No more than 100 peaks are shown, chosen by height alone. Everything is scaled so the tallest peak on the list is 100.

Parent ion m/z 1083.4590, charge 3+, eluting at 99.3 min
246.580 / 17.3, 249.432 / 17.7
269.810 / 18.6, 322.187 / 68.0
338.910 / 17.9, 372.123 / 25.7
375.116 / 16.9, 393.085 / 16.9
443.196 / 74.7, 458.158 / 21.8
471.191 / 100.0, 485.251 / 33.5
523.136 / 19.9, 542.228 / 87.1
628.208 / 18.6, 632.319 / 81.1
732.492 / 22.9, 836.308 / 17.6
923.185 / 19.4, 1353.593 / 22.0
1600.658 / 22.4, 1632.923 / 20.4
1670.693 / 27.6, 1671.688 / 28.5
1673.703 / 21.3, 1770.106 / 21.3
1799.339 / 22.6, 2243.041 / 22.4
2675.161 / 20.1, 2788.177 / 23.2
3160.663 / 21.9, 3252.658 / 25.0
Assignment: C(pyrocam)LDVAGSEGSGNIATYAC(cam)SGEQDQYFYFR
Estimated confidence: 0.40
Other candidates: anything else (0.60)
Measured neutral mass: 3247.355 Da
Fragment annotation: [(322.187, "y2"), (372.123, "b3"), (443.196, "a4"), (471.191, "b4"), (485.251, "y3"), (542.228, "b5"), (632.319, "y4"), (1670.693, "y13"), (1671.688, "y13 isotope")]

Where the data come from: Proteins were digested with trypsin. Acquired on Q Exactive.